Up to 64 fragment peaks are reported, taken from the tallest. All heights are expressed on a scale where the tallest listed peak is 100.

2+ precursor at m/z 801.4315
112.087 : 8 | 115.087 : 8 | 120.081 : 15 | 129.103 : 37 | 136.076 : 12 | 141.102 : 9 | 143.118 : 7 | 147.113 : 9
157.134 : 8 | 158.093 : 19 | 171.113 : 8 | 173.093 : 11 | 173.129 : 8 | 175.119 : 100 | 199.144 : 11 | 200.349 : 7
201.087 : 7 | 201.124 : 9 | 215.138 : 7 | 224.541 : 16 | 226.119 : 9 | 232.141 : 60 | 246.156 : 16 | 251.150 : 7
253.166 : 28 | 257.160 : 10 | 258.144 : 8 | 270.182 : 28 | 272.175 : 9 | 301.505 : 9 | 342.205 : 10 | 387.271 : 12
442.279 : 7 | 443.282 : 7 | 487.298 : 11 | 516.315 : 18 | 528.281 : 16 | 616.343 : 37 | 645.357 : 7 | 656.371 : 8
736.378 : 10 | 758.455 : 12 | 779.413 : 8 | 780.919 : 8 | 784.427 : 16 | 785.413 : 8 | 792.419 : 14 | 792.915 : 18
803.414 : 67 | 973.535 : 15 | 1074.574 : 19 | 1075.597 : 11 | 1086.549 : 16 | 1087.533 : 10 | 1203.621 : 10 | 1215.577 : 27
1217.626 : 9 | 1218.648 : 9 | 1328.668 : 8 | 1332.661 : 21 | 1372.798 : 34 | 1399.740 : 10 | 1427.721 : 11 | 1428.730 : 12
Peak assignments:
175.119: y1
387.271: y3
516.315: y4
645.357: y5
758.455: y6
973.535: y9
1074.574: y10
1203.621: y11
1332.661: y12
528.281: b4
1086.549: b10
1215.577: b11
1328.668: b12
1427.721: b13
158.093: y1-NH3
257.160: y2-NH3
736.378: y13-NH3²⁺
253.166: b2-NH3
1399.740: a13
792.419: parent-H2O²⁺
792.915: parent-NH3²⁺
342.205: internal-EIV
112.087: immonium R-NH3
1428.730: b13 isotope
Candidate: LREETGASLEEIVR, 0.99
Molecular formula: C67H116N20O25
Precursor error: +4.0 ppm
Share of listed intensity explained: 43%

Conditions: Origin (species): Streptomyces peucetius subsp. caesius. Cleavage enzyme: trypsin. Spectra from Q Exactive HF, fragmentation method HCD.